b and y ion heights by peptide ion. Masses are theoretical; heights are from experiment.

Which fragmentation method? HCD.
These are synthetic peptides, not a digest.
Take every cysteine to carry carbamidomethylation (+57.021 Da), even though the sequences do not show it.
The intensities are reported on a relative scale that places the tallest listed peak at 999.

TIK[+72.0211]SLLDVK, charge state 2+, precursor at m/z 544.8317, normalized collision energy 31
147.1128;619 [y1]
215.1390;356 [b2]
246.1812;627 [y2]
361.2082;196 [y3]
415.2551;115 [b3]
422.2448;4 [b7^2+]
437.7658;122 [y7^2+]
474.2922;114 [y4]
494.3079;59 [y8^2+]
587.3763;125 [y5]
615.3712;14 [b5]
674.4083;475 [y6]
843.4822;12 [b7]
874.5244;999 [y7]
987.6085;23 [y8]

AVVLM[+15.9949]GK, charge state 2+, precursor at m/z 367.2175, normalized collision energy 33
147.1128;454 [y1]
171.1128;676 [b2]
204.1343;535 [y2]
351.1697;999 [y3]
464.2537;687 [y4]
563.3221;672 [y5]

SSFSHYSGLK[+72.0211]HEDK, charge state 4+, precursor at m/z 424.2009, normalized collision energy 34
147.1128;525 [y1]
175.0713;385 [b2]
262.1397;265 [y2]
264.6243;203 [y4^2+]
364.6823;134 [y5^2+]
391.1823;196 [y3]
429.2106;217 [y10^3+]
449.7351;83 [y7^2+]
458.2213;145 [y11^3+]
493.2511;228 [y8^2+]
507.2440;45 [y12^3+]
528.2413;999 [y4]
574.7828;172 [y9^2+]
686.8282;106 [y11^2+]
728.3574;628 [y5]
841.4414;57 [y6]
898.4629;290 [y7]
985.4949;481 [y8]
1148.5582;325 [y9]

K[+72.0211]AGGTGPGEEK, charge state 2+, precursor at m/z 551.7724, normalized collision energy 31
147.1128;11 [y1]
244.1292;2 [b5^2+]
272.1605;38 [b2]
276.1554;15 [y2]
329.1819;16 [b3]
387.6851;2 [y8^2+]
451.7143;1 [y10^2+]
487.2511;999 [b5]
544.2725;6 [b6]
559.2722;13 [y5]
616.2937;39 [y6]
698.3468;1 [b8]
717.3414;8 [y7]
774.3629;20 [y8]
827.3893;2 [b9]
831.3843;124 [y9]
902.4214;47 [y10]
956.4319;1 [b10]

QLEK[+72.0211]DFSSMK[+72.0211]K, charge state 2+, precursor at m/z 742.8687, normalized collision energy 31
147.1128;617 [y1]
242.1499;443 [b2]
326.6703;7 [y5^2+]
347.2289;888 [y2]
371.1925;331 [b3]
417.2056;11 [b6^2+]
478.2694;311 [y3]
557.7761;137 [y8^2+]
565.3014;640 [y4]
571.3086;34 [b4]
622.2974;42 [y9^2+]
652.3334;781 [y5]
678.8394;18 [y10^2+]
799.4019;582 [y6]
914.4288;999 [y7]
920.4360;8 [b7]
1114.5449;590 [y8]
1138.5085;107 [b9]
1243.5875;755 [y9]
1338.6246;65 [b10]
1356.6715;58 [y10]

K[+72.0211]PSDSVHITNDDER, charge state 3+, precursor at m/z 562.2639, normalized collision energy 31
175.1190;311 [y1]
298.1761;139 [b2]
304.1616;999 [y2]
412.2009;533 [b7^2+]
419.1885;145 [y3]
468.7429;53 [b8^2+]
500.2281;301 [y8^2+]
500.2351;301 [b4]
519.2667;398 [b9^2+]
534.2155;31 [y4]
549.7623;32 [y9^2+]
576.2882;5 [b10^2+]
587.2672;44 [b5]
593.2784;102 [y10^2+]
633.8017;16 [b11^2+]
648.2584;126 [y5]
650.7918;49 [y11^2+]
686.3356;165 [b6]
691.3151;128 [b12^2+]
694.3079;250 [y12^2+]
742.8342;732 [y13^2+]
749.3060;642 [y6]
823.3945;107 [b7]
862.3901;453 [y7]
936.4785;39 [b8]
999.4490;205 [y8]
1098.5175;11 [y9]
1151.5691;3 [b10]
1185.5494;14 [y10]
1387.6084;13 [y12]

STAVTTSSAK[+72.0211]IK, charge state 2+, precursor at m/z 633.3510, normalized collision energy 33
147.1128;69 [y1]
189.0870;127 [b2]
260.1241;410 [b3]
260.1969;68 [y2]
359.1925;143 [b4]
454.2584;10 [y8^2+]
460.2402;39 [b5]
460.3130;130 [y3]
531.3501;83 [y4]
618.3821;134 [y5]
648.3199;56 [b7]
705.4141;310 [y6]
806.4618;414 [y7]
907.5095;999 [y8]
1006.5779;253 [y9]
1077.6150;157 [y10]

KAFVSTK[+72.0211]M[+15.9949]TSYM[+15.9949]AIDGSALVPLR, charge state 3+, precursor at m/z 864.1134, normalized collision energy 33
175.1190;733 [y1]
288.2030;148 [y2]
385.2558;532 [y3]
484.3242;344 [y4]
832.4071;999 [b14^2+]
834.4720;213 [b7]
1208.6106;142 [b22^2+]

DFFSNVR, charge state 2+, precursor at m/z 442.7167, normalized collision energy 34
175.1190;239 [y1]
263.1026;97 [b2]
274.1874;49 [y2]
388.2303;92 [y3]
475.2623;597 [y4]
622.3307;999 [y5]

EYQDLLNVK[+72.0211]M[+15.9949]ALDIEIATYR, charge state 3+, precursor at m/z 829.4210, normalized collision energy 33
175.1190;333 [y1]
293.1132;51 [b2]
338.1823;132 [y2]
439.2299;225 [y3]
510.2671;388 [y4]
536.1987;127 [b4]
623.3511;404 [y5]
649.2828;136 [b5]
752.3937;652 [y6]
762.3668;124 [b6]
865.4778;501 [y7]
876.4098;88 [b7]
975.4782;231 [b8]
980.5048;999 [y8]
1093.5887;380 [y9]
1164.6259;554 [y10]
1311.6613;182 [y11]
1511.7775;61 [y12]

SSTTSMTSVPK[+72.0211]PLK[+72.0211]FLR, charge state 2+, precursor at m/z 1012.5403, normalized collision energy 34
175.0713;7 [b2]
175.1190;87 [y1]
276.1190;4 [b3]
288.2030;13 [y2]
377.1667;5 [b4]
435.2714;31 [y3]
464.1987;11 [b5]
571.8502;18 [y8^2+]
595.2392;8 [b6]
635.3875;19 [y4]
696.2869;7 [b7]
845.5244;145 [y6]
1045.6405;19 [y7]
1142.6932;999 [y8]
1241.7616;109 [y9]
1328.7937;147 [y10]
1429.8413;142 [y11]
1560.8818;38 [y12]
1647.9138;16 [y13]